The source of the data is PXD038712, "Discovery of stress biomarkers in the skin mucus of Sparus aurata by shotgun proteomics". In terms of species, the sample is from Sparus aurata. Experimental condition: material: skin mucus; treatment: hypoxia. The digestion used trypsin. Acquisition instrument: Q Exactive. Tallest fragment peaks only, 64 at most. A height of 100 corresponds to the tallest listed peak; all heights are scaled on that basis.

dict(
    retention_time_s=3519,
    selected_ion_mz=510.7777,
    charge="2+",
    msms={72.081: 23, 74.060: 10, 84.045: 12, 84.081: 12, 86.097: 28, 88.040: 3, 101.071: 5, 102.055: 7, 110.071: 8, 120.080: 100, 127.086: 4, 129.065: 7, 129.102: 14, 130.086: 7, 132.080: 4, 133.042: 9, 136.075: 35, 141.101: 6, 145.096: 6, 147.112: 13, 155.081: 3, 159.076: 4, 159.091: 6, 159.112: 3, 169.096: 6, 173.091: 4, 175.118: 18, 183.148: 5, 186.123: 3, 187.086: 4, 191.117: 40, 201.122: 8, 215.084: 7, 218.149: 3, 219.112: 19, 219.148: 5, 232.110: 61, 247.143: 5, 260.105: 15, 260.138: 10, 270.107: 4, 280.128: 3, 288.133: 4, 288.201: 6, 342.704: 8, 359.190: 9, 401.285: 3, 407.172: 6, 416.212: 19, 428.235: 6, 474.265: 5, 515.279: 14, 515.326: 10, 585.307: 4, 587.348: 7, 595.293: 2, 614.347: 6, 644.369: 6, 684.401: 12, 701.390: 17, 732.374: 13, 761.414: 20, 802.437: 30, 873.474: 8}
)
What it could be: {"FATGENILR": 0.99}
Modified residues: none; Molecular formula: C45H73N13O14; Monoisotopic mass: 1019.5400 Da; Explained intensity: 42%; Bond coverage: 8 of 8; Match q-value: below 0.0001; Measured neutral mass: 1019.541 Da
Peak labels:
- T immonium, 74.060
- E-18 immonium, 84.045
- L/I immonium, 86.097
- E immonium, 102.055
- F immonium, 120.080
- y1, 175.118
- a2, 191.117
- b2, 219.112
- y2, 288.201
- y3, 401.285
- y8-18^2, 428.235
- y4, 515.326
- y5, 644.369
- y6, 701.390
- y7, 802.437
- y8, 873.474
Probably mixed in: C[Carbamidomethyl]VFVVGPDK (2+), giving y1 147.112, b2 260.105, y3 359.190, b3 407.172, y4 416.212, y5 515.279, y6 614.347, y7 761.414